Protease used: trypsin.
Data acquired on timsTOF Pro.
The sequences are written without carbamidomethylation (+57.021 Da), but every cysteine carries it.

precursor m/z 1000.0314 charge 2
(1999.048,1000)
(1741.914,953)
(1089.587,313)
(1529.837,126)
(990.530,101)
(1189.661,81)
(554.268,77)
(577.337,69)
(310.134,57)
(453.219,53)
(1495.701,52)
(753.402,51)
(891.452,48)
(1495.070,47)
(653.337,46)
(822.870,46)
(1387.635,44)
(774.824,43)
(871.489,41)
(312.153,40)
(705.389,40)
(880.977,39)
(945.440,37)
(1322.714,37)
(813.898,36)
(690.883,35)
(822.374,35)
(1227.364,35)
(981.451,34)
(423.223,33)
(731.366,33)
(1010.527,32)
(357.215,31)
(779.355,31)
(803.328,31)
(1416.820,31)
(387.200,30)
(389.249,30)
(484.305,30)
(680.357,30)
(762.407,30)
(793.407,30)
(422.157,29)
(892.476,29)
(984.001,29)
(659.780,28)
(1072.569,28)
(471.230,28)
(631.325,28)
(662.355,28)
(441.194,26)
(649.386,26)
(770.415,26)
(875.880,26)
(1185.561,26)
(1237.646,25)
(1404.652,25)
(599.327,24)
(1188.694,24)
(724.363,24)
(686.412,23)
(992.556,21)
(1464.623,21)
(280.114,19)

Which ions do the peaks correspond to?
312.153 -> VPD internal, 389.249 -> y3, 423.223 -> PDPL internal, 554.268 -> PDPLM internal, 577.337 -> y5, 653.337 -> PDPLMV internal, 662.355 -> b7-H2O, 680.357 -> b7, 705.389 -> y6, 762.407 -> y7, 891.452 -> y8, 990.530 -> y9, 1072.569 -> y10-NH3, 1089.587 -> y10, 1237.646 -> b12, 1529.837 -> y14, 1741.914 -> y16, 1999.048 -> prec

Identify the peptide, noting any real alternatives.
ASVPDPLMVVVEGQSTTLR (confident)

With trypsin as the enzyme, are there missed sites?
None were missed.

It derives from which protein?
Heparan sulfate proteoglycan 2 (A0A8C7RIR1, Oncorhynchus mykiss), residues 2237 to 2255 (not unique: other genes encoding it, 7).